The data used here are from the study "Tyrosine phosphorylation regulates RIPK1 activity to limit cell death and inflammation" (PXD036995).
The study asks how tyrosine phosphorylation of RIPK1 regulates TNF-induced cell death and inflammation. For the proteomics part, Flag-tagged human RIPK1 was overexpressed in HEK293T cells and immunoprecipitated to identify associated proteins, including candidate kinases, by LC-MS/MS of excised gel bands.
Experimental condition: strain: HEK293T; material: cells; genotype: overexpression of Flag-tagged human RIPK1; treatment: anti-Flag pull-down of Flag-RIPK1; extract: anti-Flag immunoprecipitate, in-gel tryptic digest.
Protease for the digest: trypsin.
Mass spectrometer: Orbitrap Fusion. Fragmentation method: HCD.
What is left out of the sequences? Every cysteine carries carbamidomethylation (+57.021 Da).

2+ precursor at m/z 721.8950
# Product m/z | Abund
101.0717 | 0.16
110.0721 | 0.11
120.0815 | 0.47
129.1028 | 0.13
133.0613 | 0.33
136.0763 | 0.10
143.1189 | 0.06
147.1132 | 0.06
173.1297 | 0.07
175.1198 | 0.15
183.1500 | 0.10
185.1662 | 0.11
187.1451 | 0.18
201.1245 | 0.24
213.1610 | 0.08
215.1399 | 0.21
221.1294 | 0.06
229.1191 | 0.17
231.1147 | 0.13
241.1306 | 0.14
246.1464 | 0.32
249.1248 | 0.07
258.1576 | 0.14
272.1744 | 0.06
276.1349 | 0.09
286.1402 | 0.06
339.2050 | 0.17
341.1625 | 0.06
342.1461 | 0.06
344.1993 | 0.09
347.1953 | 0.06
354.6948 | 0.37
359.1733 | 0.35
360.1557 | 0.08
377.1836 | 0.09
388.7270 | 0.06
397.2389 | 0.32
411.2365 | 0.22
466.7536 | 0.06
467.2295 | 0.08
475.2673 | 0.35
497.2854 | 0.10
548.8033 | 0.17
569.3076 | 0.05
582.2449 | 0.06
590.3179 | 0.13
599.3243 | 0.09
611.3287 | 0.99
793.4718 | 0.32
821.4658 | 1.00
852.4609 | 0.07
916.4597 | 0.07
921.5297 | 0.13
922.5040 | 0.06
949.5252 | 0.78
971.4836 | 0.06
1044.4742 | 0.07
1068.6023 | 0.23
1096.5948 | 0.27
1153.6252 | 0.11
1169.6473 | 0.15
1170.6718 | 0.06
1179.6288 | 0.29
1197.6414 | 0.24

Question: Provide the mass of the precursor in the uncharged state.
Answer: 1441.775 Da [(m/z − 1.00728) × 2].

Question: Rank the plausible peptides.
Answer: {"TRPAANPIQFTLN": "99%"}

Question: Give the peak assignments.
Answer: y1 (133.0613); y2 (246.1464); y3 (347.1953); b2 (258.1576); b5 (497.2854); b6 (611.3287); b7 2+ (354.6948); b8 (821.4658); b8 2+ (411.2365); b9 (949.5252); b9 2+ (475.2673); b10 (1096.5948); b10 2+ (548.8033); b11 (1197.6414); b11 2+ (599.3243); y2-NH3 (229.1191); b2-NH3 (241.1306); b9-NH3 2+ (466.7536); b11-H2O (1179.6288); b11-H2O 2+ (590.3179); a8 (793.4718); a9 (921.5297); a10 (1068.6023); a11 (1169.6473); int TL-CO (187.1451); int TL (215.1399); int FT-CO (221.1294); int FT-H2O (231.1147); int FT (249.1248); int QF (276.1349); int PIQ (339.2050); int QFT-H2O (359.1733); int QFT (377.1836); Imm-Q (101.0717); Imm-F (120.0815)

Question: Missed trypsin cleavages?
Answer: Missed cleavages: none.

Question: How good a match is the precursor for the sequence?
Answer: The error is +5.3 ppm, given a calculated m/z of 721.8912.